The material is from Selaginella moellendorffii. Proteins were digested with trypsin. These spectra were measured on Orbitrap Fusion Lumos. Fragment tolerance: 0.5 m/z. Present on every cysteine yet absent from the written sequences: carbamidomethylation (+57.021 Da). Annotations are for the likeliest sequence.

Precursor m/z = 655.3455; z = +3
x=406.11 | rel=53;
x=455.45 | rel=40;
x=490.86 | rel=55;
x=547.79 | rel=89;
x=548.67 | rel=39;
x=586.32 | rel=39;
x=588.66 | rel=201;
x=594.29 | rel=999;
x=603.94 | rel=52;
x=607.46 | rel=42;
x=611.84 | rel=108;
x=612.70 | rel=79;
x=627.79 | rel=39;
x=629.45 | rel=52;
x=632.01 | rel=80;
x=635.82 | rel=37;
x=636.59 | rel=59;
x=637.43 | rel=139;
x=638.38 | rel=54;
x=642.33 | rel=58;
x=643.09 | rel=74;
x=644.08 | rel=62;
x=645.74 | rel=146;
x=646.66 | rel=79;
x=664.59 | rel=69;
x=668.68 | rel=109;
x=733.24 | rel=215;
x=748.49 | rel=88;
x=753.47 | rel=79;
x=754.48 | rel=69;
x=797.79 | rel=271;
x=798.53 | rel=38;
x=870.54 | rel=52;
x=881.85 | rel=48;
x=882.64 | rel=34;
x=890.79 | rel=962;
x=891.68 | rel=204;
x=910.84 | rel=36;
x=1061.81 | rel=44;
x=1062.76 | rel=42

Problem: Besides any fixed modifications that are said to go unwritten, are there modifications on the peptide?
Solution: No modification to report.

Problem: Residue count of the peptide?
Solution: It has 17 residues.

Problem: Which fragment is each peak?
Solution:
455.45: y8^2
490.86: y9^2
547.79: y10^2
611.84: y11^2
668.68: y12^2
733.24: y13^2
797.79: y14^2
890.79: y15^2
594.29: y15^3
632.01: y16^3
629.45: b5
870.54: b7
637.43: b11-H2O^2

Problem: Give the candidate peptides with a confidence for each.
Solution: {"AIWEELQNAVHAVDQLK": "99%"}

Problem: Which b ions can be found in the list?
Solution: b5 and b7.